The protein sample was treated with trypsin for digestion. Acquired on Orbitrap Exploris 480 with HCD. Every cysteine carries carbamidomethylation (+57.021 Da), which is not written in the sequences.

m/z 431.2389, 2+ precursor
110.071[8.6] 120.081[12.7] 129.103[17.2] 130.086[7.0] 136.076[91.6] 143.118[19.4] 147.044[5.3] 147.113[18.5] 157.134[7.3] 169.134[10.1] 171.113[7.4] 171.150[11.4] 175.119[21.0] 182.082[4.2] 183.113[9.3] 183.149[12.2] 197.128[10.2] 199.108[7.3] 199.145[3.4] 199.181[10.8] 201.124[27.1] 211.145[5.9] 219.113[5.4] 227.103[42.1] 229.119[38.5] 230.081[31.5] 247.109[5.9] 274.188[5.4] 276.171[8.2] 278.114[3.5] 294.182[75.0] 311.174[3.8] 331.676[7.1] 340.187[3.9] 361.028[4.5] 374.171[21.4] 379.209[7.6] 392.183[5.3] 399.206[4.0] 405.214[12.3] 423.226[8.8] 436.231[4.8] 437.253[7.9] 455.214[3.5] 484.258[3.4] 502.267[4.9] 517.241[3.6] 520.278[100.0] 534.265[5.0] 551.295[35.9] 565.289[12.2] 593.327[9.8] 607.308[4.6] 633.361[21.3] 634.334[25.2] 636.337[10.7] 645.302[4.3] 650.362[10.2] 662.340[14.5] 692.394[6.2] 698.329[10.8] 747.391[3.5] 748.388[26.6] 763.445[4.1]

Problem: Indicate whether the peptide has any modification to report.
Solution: No modification to report.

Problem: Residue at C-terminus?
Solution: Lysine, i.e. K.

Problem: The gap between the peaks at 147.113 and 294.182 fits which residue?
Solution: A residue mass of 147.068, that of phenylalanine (F), matches the observed gap of 147.069.

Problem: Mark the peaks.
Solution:
147.113,y_1
294.182,y_2
423.226,y_3
520.278,y_4
633.361,y_5
748.388,y_6
229.119,b_2
129.103,y_1-H2O
130.086,y_1-NH3
276.171,y_2-H2O
405.214,y_3-H2O
502.267,y_4-H2O
201.124,a_2
340.187,IPE internal
374.171,PEF internal
455.214,DIPE internal
120.081,imm. F

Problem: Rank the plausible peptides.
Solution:
* IDIPEFK (near certain)

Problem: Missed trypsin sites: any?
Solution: None present.

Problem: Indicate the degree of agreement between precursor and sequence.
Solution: The mass error is -1.3 ppm, as the calculated m/z is 431.2395.

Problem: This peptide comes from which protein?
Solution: Piwi-like protein Siwi (Siwi, A8D8P8), residues 278 to 284; number of other genes with the same peptide: 1.

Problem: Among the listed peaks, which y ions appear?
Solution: y1, y2, y3, y4, y5 and y6.